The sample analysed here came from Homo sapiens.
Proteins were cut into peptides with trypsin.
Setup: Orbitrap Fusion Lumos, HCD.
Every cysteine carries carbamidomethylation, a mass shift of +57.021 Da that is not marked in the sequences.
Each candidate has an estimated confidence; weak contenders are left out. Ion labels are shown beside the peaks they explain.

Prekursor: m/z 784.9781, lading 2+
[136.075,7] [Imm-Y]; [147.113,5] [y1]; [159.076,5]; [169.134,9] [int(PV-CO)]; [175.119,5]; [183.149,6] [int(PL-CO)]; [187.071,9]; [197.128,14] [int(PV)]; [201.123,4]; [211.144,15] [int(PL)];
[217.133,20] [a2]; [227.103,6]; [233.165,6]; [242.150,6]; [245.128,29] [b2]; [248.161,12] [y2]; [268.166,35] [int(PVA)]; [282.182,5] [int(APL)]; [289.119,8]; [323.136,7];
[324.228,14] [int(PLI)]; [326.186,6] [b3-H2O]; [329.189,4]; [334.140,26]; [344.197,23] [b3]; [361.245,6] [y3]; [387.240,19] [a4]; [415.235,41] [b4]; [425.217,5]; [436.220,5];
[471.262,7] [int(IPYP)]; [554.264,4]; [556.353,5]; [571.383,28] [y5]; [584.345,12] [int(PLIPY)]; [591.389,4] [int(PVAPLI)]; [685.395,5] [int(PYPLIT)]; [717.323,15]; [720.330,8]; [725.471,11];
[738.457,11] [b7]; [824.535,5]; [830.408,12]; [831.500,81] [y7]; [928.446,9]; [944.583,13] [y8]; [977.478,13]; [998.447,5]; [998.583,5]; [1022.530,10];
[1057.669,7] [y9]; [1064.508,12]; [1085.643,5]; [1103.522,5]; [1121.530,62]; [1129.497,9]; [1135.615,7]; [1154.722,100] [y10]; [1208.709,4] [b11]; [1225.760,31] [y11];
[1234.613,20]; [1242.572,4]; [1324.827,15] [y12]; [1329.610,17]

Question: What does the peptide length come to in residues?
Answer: 14 residues.

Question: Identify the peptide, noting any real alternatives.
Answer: {"FPVAPLIPYPLITK": "firm"}

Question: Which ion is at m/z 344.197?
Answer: m/z 344.197 is due to b3, that is, the first 3 residues (FPV), charge 1+.